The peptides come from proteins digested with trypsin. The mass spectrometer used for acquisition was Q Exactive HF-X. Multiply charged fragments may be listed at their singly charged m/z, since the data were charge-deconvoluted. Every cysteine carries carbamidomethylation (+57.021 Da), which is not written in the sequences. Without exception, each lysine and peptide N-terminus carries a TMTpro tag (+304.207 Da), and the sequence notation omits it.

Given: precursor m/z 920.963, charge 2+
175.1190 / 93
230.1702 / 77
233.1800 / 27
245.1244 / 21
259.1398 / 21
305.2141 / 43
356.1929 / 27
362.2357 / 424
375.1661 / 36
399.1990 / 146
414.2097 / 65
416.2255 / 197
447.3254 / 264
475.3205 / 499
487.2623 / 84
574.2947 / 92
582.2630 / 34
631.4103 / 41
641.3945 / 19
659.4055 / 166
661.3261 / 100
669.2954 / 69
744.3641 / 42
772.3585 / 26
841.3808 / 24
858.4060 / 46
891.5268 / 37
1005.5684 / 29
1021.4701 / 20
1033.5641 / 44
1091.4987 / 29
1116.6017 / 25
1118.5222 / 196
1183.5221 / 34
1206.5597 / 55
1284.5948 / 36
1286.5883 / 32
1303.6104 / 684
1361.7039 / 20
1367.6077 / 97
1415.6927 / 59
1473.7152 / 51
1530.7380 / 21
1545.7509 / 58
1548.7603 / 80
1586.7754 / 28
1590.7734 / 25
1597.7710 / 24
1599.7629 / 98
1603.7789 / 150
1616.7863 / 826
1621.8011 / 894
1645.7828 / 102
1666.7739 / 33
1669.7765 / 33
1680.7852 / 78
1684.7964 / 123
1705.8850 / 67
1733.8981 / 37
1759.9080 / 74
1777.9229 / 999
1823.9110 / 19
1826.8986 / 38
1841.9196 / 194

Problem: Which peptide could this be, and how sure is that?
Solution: GLPSPYNM[+15.9949]SSAPGSR
Estimated confidence: 0.99
Alternative assignments: none in contention

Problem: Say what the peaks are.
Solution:
y1 175.1190
y2-NH3 245.1244
intact tag 305.2141
b1 362.2357
internal PYN 375.1661
y4-NH3 399.1990
y4 416.2255
a2 447.3254
b2 475.3205
y5 487.2623
y6 574.2947
a4 631.4103
b4-H2O 641.3945
b4 659.4055
y7 661.3261
y8-CH4SO 744.3641
y9-CH4SO 858.4060
a7 1005.5684
y10-CH4SO 1021.4701
b7 1033.5641
b8-CH4SO 1116.6017
y11-CH4SO 1118.5222
b11-CH4SO 1361.7039
y14-CH4SO 1415.6927

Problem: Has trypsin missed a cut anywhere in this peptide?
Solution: Zero missed sites.

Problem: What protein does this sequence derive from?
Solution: Desmoplakin (DSP, P15924), residues 2812 to 2826.

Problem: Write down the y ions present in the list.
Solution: y1, y4, y5, y6 and y7.

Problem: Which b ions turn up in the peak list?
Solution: b1, b2, b4 and b7.